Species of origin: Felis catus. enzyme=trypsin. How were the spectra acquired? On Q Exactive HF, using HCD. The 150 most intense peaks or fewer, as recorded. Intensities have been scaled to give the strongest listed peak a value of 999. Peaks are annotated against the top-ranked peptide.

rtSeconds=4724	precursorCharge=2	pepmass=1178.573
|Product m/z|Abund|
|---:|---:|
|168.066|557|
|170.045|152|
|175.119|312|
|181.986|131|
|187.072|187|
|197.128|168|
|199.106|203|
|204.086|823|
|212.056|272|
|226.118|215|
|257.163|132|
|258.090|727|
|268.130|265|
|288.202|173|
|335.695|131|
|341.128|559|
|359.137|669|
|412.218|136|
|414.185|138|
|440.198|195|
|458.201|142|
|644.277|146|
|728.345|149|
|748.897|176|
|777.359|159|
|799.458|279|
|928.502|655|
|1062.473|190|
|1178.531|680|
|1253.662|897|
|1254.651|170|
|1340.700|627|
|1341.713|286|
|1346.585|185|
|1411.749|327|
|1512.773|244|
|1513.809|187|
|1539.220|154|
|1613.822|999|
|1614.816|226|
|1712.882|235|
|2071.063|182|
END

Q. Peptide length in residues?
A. 22 residues long.

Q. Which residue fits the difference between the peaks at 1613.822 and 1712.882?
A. The observed gap, 99.060, agrees with the residue mass of valine (V), 99.068.

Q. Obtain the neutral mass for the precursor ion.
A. The value is 2355.131 Da, the product of (m/z − 1.00728) and 2.

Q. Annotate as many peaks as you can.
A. 175.119 is y1 | 187.072 is b2 | 197.128 is int(VP) | 199.106 is int(PT) | 258.090 is int(PC[Carbamidomethyl]) | 268.130 is b3-H2O | 288.202 is y2 | 341.128 is int(PC[Carbamidomethyl]T-H2O) | 359.137 is int(PC[Carbamidomethyl]T) | 458.201 is int(VPC[Carbamidomethyl]T) | 644.277 is b6 | 799.458 is y7 | 928.502 is y8 | 1253.662 is y11 | 1340.700 is y12 | 1341.713 is y12 isotope | 1411.749 is y13 | 1512.773 is y14 | 1613.822 is y15 | 1614.816 is y15 isotope | 1712.882 is y16 | 2071.063 is y19

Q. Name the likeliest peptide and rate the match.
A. GEVPC[Carbamidomethyl]TVTTASPLDEPTLAELR
Estimated confidence: near certain

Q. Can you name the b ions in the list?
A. b2 and b6.

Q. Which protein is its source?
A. ATP synthase peripheral stalk subunit OSCP, mitochondrial (ATP5PO, A0ABI7YNG7), residues 137 to 158.